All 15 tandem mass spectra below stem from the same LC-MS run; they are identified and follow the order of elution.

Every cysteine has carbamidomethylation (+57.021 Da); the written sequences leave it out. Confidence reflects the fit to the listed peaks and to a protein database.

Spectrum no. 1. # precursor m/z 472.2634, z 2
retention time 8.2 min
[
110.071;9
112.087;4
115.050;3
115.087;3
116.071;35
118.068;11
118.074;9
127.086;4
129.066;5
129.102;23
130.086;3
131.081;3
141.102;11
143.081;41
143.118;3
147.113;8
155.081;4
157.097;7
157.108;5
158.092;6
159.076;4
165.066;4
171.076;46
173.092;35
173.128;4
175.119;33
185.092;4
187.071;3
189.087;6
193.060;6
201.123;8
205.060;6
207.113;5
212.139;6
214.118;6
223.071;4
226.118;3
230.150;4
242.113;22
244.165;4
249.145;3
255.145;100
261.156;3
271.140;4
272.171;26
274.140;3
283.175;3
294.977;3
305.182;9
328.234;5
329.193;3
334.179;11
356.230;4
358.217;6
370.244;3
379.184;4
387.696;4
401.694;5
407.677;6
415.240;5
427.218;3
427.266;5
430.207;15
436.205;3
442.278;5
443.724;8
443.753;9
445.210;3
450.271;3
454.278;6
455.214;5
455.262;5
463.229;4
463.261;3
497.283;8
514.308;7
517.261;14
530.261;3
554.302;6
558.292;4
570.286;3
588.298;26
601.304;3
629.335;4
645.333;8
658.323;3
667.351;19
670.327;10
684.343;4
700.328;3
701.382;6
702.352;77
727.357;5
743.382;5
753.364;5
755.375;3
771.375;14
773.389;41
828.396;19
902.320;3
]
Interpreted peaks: 129.102 y1-H2O; 130.086 y1-NH3; 147.113 y1; 230.150 y2-H2O; 305.182 y3; 328.234 a2; 356.230 b2; 427.266 b3; 463.261 parent-H2O 2+; 517.261 y5; 570.286 y6-H2O; 588.298 y6; 701.382 y7
Best hit: K(+114.04)LAPDGTK (90%)

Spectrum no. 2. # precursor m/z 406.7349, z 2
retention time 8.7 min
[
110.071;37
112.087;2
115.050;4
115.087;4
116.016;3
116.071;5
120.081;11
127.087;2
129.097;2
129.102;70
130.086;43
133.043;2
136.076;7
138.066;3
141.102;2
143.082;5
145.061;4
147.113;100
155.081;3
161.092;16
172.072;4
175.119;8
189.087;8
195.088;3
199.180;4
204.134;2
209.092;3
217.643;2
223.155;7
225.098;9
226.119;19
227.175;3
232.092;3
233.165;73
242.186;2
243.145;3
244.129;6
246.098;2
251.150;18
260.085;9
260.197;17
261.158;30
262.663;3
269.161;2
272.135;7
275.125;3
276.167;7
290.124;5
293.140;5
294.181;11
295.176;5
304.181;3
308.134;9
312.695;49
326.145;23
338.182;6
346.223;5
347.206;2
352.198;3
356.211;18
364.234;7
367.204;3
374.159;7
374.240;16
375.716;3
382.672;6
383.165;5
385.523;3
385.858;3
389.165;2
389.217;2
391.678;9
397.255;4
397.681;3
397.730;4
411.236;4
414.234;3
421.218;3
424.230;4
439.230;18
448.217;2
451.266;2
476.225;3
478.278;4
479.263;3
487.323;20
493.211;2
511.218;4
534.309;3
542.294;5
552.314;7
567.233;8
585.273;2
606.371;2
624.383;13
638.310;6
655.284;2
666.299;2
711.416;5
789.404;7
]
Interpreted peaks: 110.071 H immonium; 129.102 y1-H2O; 130.086 y1-NH3; 147.113 y1; 161.092 a2; 189.087 b2; 199.180 int LI-CO; 223.155 int HL-CO; 225.098 int SH; 227.175 int LI; 243.145 y2-H2O; 244.129 y2-NH3; 251.150 int HL; 261.158 y2; 304.181 y5-NH3 2+; 308.134 b3-H2O; 312.695 y5 2+; 326.145 b3; 338.182 int SHL; 347.206 y6-H2O 2+; 356.211 y6 2+; 364.234 int HLI; 374.240 y3; 397.730 parent-H2O 2+; 411.236 a4; 421.218 b4-H2O; 439.230 b4; 451.266 int SHLI; 478.278 int HLIN; 487.323 y4; 552.314 b5; 624.383 y5; 711.416 y6
Best hit: TSHLINK (99%)

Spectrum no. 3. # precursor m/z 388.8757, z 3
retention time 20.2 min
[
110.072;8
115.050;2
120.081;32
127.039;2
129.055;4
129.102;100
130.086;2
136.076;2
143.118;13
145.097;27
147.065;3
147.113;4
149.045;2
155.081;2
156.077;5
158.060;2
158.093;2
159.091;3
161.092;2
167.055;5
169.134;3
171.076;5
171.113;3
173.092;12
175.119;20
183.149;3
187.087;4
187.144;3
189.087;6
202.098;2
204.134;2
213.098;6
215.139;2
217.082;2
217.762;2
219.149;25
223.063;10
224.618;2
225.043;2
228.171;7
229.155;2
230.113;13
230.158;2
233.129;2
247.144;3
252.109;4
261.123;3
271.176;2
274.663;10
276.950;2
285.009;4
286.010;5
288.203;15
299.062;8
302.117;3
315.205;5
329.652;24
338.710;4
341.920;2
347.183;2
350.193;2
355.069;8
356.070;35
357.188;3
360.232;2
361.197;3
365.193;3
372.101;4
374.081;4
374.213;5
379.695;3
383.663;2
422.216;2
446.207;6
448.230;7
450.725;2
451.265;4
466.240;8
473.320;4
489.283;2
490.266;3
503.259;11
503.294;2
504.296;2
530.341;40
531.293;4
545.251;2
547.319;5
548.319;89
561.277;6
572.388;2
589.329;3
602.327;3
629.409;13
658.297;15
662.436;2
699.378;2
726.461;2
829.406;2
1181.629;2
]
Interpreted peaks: 110.072 H immonium; 158.093 y1-NH3; 175.119 y1; 224.618 b4-H2O 2+; 252.109 b2; 347.183 b3-H2O; 350.193 y6 2+; 357.188 y3-NH3; 365.193 b3; 374.213 y3; 448.230 b4-H2O; 466.240 b4; 503.259 y4; 602.327 y5; 699.378 y6
Best hit: HNLTPVEAQR (90%)

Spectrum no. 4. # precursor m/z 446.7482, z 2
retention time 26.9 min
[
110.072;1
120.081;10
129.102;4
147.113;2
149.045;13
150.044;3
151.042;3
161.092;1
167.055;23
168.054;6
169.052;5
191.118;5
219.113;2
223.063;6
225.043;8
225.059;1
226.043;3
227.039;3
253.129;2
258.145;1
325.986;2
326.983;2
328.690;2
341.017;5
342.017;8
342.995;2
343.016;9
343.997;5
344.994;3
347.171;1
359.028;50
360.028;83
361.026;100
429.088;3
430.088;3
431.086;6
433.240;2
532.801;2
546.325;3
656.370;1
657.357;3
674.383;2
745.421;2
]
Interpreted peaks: 120.081 F immonium; 129.102 y1-H2O; 147.113 y1; 191.118 a2; 219.113 b2; 258.145 y2-NH3; 328.690 y6-H2O 2+; 347.171 b3; 433.240 y4; 546.325 y5; 656.370 y6-H2O; 657.357 y6-NH3; 674.383 y6; 745.421 y7
Best hit: FAQLGTQK (90%)

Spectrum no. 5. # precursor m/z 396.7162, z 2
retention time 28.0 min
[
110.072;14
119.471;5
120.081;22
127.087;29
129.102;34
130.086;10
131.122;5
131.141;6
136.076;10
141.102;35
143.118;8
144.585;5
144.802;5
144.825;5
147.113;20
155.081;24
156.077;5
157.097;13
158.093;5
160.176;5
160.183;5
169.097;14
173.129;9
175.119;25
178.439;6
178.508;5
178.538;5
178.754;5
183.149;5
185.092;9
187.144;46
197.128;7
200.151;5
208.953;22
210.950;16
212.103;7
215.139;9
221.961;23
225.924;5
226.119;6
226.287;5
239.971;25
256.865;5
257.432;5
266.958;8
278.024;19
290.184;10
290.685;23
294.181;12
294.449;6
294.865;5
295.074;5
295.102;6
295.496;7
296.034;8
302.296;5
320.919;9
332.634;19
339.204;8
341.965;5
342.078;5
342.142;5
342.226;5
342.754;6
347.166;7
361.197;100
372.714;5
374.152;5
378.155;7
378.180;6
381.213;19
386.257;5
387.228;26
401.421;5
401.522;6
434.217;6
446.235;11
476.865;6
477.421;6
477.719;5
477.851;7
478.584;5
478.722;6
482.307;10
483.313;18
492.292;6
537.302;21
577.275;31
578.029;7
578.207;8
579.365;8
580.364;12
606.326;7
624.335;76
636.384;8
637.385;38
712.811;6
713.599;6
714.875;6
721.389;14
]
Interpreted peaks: 120.081 F immonium; 129.102 y1-H2O; 130.086 y1-NH3; 141.102 a2; 147.113 y1; 169.097 b2; 294.181 y2; 361.197 y7 2+; 381.213 y3; 537.302 y5; 606.326 y6-H2O; 624.335 y6; 721.389 y7
Best hit: APSGVSFK (99%)

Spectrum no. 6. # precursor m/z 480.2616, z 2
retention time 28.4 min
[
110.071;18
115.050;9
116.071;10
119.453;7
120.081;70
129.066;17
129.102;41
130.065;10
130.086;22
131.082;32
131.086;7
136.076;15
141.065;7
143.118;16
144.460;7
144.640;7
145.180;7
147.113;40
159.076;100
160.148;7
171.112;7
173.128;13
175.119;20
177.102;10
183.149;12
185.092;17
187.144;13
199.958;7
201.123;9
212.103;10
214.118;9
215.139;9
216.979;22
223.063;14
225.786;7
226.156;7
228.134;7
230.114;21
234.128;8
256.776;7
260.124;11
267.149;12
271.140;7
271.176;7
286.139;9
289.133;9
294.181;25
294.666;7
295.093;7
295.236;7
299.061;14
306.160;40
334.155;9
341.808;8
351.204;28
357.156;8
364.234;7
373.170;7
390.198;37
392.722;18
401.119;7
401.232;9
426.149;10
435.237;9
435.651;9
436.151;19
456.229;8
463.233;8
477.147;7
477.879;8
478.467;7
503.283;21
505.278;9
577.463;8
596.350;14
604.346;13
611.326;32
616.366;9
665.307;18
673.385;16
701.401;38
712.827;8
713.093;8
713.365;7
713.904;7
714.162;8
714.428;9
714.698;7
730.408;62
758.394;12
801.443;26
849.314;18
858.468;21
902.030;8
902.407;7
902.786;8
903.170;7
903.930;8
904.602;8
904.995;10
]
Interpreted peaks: 129.102 y1-H2O; 130.086 y1-NH3; 131.082 a2; 141.065 b2-H2O; 147.113 y1; 159.076 b2; 212.103 b3-H2O; 228.134 int GGL; 230.114 b3; 373.170 y3-NH3; 390.198 y3; 503.283 y4; 616.366 y5; 673.385 y6; 730.408 y7; 801.443 y8; 858.468 y9
Best hit: TGAGGLINEK (99%)

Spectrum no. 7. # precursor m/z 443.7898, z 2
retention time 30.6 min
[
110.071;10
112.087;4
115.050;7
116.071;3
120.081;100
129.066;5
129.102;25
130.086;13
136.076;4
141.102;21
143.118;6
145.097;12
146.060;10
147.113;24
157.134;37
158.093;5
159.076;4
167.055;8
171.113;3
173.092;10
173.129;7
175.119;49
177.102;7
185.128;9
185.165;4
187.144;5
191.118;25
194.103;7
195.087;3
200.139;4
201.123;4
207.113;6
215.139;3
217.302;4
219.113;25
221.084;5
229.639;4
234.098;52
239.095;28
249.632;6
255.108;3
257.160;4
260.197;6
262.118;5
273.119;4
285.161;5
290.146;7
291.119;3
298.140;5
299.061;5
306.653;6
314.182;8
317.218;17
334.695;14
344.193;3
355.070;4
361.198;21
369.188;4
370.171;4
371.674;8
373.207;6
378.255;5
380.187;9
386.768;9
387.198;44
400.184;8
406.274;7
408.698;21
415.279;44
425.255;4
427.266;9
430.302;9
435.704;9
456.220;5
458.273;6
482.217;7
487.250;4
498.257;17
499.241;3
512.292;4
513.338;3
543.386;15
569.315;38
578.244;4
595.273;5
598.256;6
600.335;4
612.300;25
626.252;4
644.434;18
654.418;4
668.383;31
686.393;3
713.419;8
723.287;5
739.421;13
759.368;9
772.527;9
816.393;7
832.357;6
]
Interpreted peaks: 129.102 y1-H2O; 130.086 y1-NH3; 147.113 y1; 260.197 y2; 317.218 y3; 344.193 b2; 430.302 y4; 543.386 y5; 644.434 y6
Best hit: K(+114.04)TLIGIK (90%)
Looks chimeric with: AGFNHWR/2 at m/z 444.22, with 129.066 b2; 175.119 y1; 361.198 y2; 498.257 y3; 612.300 y4; 759.368 y5; 816.393 y6

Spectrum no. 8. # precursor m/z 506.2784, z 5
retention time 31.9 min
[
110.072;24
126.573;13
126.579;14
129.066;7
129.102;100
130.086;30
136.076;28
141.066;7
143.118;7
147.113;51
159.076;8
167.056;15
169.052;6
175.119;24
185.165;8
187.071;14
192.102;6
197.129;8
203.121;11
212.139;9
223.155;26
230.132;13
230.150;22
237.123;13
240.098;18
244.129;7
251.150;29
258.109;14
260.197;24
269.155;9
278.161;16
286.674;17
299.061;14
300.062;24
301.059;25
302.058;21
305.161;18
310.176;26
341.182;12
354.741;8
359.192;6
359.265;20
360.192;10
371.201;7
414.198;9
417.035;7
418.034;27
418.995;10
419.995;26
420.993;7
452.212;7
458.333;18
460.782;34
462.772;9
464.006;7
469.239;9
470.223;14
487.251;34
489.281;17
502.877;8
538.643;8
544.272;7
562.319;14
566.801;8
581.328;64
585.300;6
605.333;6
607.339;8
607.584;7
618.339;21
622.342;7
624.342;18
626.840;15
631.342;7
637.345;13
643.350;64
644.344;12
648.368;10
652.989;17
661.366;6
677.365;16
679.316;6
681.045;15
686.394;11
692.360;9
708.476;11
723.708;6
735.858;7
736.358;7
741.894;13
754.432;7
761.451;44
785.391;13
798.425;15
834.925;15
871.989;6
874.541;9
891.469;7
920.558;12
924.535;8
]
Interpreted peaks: 110.072 H immonium; 129.102 y1-H2O; 130.086 y1-NH3; 147.113 y1; 212.139 b2-H2O; 230.150 b2; 240.098 int EGA-H2O; 244.129 b4 2+; 258.109 int EGA; 260.197 y2; 341.182 b3-H2O; 354.741 y6 2+; 359.192 b3; 359.265 y3; 371.201 int GAK(+114.04); 458.333 y4; 460.782 y8 2+; 469.239 b4-H2O; 470.223 b4-NH3; 487.251 b4; 502.877 parent-NH3 5+; 538.643 y13 3+; 562.319 y14 3+; 581.328 y15 3+; 622.342 y11 2+; 624.342 y16 3+; 643.350 y17 3+; 652.989 b17 3+; 661.366 int PDHLVV; 681.045 y18 3+; 686.394 y12 2+; 708.476 y6; 723.708 b19 3+; 920.558 y8
Best hit: TKEQLGEGAK(+114.04)KGEHPDHLVVIK (85%); or TKEQLGEGAKK(+114.04)GEHPDHLVVIK (15%)
Too few site-determining ions to place the modification firmly.

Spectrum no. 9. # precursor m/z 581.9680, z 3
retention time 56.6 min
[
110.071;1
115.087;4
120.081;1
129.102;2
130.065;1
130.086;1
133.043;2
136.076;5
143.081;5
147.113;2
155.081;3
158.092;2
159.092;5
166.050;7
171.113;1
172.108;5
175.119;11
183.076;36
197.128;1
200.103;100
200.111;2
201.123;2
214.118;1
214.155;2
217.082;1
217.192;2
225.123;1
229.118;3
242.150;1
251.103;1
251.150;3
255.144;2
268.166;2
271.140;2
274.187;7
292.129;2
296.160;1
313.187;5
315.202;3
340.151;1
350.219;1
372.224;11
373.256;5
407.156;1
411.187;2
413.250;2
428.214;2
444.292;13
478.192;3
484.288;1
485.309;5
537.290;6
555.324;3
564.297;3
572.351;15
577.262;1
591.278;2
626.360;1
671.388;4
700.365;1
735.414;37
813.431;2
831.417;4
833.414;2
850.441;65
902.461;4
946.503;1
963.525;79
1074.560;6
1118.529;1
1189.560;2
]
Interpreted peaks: 115.087 a2; 129.102 y1-H2O; 130.086 y1-NH3; 133.043 C(cam) immonium; 143.081 b2; 147.113 y1; 159.092 W immonium; 201.123 y2-NH3; 214.118 b3; 315.202 y3; 372.224 y4; 485.309 y5; 555.324 b5; 626.360 b6; 671.388 y6; 831.417 y7; 902.461 y8; 1118.529 y10; 1189.560 y11
Best hit: AAAK(+114.04)VASEACWLGPAK (90%)
Looks chimeric with: AQIDYQAVVR/2 at m/z 581.81, with 175.119 y1; 200.103 b2; 274.187 y2; 313.187 b3; 373.256 y3; 428.214 b4; 444.292 y4; 572.351 y5; 591.278 b5; 735.414 y6; 850.441 y7; 963.525 y8

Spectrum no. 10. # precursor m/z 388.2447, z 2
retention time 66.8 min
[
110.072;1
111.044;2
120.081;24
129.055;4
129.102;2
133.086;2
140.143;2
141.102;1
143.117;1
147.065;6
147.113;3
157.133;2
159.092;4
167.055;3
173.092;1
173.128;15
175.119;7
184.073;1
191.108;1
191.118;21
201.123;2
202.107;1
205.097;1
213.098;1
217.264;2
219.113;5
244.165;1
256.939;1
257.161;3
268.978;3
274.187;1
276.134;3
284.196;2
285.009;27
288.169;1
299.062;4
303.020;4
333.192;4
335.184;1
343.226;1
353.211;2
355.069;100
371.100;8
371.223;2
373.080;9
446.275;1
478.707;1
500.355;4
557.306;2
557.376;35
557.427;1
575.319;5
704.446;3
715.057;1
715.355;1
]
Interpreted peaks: 120.081 F immonium; 175.119 y1; 191.118 a2; 219.113 b2; 257.161 y2-NH3; 274.187 y2; 276.134 b3; 284.196 int GLI; 500.355 y4; 557.376 y5; 704.446 y6
Best hit: AFGLIVR (98%)

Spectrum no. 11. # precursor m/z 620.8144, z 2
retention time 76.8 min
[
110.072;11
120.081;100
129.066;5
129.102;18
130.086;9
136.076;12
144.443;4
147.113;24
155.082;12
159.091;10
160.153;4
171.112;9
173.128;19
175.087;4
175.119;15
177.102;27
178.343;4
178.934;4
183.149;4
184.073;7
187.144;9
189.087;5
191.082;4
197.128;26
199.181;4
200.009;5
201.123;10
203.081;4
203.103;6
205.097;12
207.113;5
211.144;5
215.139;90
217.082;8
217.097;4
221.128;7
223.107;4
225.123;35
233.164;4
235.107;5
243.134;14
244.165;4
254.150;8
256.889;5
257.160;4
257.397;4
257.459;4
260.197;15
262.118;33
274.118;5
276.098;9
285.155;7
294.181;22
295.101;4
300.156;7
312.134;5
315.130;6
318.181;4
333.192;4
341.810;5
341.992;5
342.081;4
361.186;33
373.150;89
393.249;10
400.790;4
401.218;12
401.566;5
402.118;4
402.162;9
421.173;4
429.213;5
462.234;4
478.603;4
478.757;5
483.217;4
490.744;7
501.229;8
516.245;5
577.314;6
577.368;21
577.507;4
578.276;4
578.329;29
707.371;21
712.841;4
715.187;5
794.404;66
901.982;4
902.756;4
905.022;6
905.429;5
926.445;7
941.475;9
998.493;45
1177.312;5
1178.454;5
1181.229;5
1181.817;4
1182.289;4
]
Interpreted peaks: 120.081 F immonium; 129.102 y1-H2O; 130.086 y1-NH3; 147.113 y1; 171.112 int LG; 177.102 int GF-CO; 189.087 int SE-CO; 205.097 int GF; 207.113 int FS-CO; 215.139 a2; 217.082 int SE; 217.097 int FS-H2O; 225.123 b2-H2O; 235.107 int FS; 243.134 b2; 285.155 int GQV; 294.181 y2; 300.156 b3; 315.130 int EGQ; 318.181 int LGF; 393.249 y3; 402.162 int SEGQ; 421.173 int GFSE; 429.213 b4-H2O; 462.234 y8-H2O 2+; 490.744 y9-H2O 2+; 516.245 b5-H2O; 578.329 y5; 707.371 y6; 794.404 y7; 941.475 y8; 998.493 y9
Best hit: ELGFSEGQVFK (99%)

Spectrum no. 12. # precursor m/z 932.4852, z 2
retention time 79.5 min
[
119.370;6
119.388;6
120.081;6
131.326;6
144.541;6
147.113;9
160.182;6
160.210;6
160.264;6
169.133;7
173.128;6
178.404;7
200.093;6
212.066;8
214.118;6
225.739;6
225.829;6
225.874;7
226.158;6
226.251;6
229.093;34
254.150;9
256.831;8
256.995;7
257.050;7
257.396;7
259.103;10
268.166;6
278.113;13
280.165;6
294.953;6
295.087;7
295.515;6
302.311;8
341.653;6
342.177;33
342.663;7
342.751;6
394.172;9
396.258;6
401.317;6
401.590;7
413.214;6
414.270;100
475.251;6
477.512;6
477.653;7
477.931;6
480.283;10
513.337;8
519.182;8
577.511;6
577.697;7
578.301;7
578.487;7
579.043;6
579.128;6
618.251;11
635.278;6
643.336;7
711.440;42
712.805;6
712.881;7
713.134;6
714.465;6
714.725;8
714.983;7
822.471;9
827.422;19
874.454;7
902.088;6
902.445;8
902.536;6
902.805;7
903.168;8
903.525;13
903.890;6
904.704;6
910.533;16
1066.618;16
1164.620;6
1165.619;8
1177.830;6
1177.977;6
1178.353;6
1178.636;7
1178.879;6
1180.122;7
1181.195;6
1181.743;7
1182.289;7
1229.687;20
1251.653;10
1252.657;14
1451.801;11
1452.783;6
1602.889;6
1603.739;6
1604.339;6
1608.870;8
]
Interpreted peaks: 147.113 y1; 254.150 int VPG; 259.103 b3; 268.166 int PGL; 396.258 y4-H2O; 414.270 y4; 513.337 y5; 519.182 b5-NH3; 618.251 b6-NH3; 635.278 b6; 711.440 y7; 822.471 y8-NH3; 910.533 y9; 1066.618 y11; 1229.687 y12
Best hit: GSNYNVYGVAQPTVPGLK (90%)

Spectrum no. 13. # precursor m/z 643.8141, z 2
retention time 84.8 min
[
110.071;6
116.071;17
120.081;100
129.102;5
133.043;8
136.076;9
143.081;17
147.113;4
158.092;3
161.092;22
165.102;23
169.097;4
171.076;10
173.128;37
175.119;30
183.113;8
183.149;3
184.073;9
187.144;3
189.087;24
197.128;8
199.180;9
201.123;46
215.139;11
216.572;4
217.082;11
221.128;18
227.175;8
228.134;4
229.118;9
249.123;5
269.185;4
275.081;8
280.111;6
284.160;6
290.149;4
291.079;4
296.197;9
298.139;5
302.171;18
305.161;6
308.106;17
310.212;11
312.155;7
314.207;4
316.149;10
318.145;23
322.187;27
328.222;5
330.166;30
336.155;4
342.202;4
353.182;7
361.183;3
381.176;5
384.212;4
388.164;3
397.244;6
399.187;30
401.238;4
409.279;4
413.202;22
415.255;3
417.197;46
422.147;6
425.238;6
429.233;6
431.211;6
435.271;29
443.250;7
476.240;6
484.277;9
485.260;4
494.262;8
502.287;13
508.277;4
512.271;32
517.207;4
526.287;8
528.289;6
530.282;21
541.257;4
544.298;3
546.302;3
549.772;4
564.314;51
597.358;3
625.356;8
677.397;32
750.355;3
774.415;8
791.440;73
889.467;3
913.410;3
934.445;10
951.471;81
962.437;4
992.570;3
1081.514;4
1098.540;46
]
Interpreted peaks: 120.081 F immonium; 133.043 C(cam) immonium; 158.092 y1-NH3; 161.092 a2; 171.076 b2-H2O; 175.119 y1; 189.087 b2; 221.128 int TF-CO; 228.134 int NL; 249.123 int TF; 275.081 int CN; 280.111 int FC-CO; 305.161 y2-NH3; 308.106 int FC; 318.145 b3-H2O; 322.187 y2; 336.155 b3; 388.164 int CNL; 422.147 int FCN; 435.271 y3; 476.240 y7 2+; 517.207 int CNLE; 541.257 y8-NH3 2+; 546.302 y4-H2O; 549.772 y8 2+; 564.314 y4; 677.397 y5; 774.415 y6-NH3; 791.440 y6; 934.445 y7-NH3; 951.471 y7; 1081.514 y8-NH3; 1098.540 y8
Best hit: STFCNLEIFR (99%)

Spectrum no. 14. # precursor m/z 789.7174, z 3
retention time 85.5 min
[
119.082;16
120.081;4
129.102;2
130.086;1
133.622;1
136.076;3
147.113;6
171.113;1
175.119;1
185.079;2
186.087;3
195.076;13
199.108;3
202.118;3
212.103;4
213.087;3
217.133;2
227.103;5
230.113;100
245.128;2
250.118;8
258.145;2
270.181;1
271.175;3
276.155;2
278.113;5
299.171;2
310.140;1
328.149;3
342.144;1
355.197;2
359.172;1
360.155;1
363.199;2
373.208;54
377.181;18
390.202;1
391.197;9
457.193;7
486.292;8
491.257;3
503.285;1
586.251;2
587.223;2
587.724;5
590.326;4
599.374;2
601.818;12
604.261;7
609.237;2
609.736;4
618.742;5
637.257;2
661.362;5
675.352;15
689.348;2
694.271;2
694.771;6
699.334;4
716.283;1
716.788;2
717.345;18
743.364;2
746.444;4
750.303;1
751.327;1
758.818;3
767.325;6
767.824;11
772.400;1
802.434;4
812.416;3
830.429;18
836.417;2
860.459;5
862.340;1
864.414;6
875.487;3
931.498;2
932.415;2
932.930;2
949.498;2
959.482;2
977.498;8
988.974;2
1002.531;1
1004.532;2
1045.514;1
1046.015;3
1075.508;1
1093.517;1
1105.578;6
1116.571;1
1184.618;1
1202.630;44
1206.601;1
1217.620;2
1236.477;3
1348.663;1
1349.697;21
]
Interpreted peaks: 120.081 F immonium; 136.076 Y immonium; 175.119 y1; 250.118 a2; 278.113 b2; 363.199 y3; 391.197 b3; 491.257 y4; 590.326 y5; 661.362 y6; 743.364 y14 2+; 772.400 y7-NH3; 860.459 y8; 864.414 b7-H2O; 931.498 y9; 988.974 y18 2+; 1002.531 y10; 1045.514 y19 2+; 1046.015 y19 2+ M+1; 1116.571 y11; 1217.620 y12; 1348.663 y13
Best hit: NYLLFACHMTNAAAQAVQTSR (90%)
Looks chimeric with: TQFPTEEFLIPEK/2 at m/z 789.91, with 147.113 y1; 230.113 b2; 276.155 y2; 373.208 y3; 377.181 b3; 486.292 y4; 599.374 y5; 746.444 y6; 875.487 y7; 1004.532 y8; 1093.517 b9; 1105.578 y9; 1202.630 y10; 1206.601 b10; 1349.697 y11

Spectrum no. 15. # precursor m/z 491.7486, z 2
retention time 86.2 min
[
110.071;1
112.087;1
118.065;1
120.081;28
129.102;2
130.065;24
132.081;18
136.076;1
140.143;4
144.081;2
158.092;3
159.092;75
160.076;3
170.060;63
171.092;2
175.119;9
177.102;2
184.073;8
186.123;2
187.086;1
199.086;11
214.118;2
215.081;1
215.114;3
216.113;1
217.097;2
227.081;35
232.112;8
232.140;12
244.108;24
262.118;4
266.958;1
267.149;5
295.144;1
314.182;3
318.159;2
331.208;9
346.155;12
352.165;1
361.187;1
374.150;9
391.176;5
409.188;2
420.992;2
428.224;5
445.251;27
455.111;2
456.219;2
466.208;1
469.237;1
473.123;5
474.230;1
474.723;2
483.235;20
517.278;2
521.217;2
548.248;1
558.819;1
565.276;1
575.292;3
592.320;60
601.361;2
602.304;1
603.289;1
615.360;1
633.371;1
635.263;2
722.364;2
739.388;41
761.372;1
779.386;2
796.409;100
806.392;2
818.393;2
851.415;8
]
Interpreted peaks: 112.087 R-NH3 immonium; 120.081 F immonium; 158.092 y1-NH3; 159.092 W immonium; 175.119 y1; 186.123 int NV-CO; 214.118 int NV; 215.114 y2-NH3; 216.113 a2; 232.140 y2; 244.108 b2; 262.118 int FN; 267.149 int FF-CO; 295.144 int FF; 314.182 y3-NH3; 331.208 y3; 352.165 int GFF; 361.187 int FNV; 391.176 b3; 409.188 int FFN; 428.224 y4-NH3; 445.251 y4; 466.208 int GFFN; 483.235 parent-NH3 2+; 575.292 y5-NH3; 592.320 y5; 635.263 b5-NH3; 722.364 y6-NH3; 739.388 y6; 779.386 y7-NH3; 796.409 y7
Best hit: WGFFNVGR (99%)

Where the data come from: The origin of the sample is Phaffia rhodozyma. Experimental condition: strain: CBS 6938; genotype: wild type; material: cells; time: 12 h culture; extract: K-ε-GG ubiquitin remnant peptide enrichment. Digestion enzyme: trypsin. Instrument and fragmentation method: Q Exactive HF-X, HCD.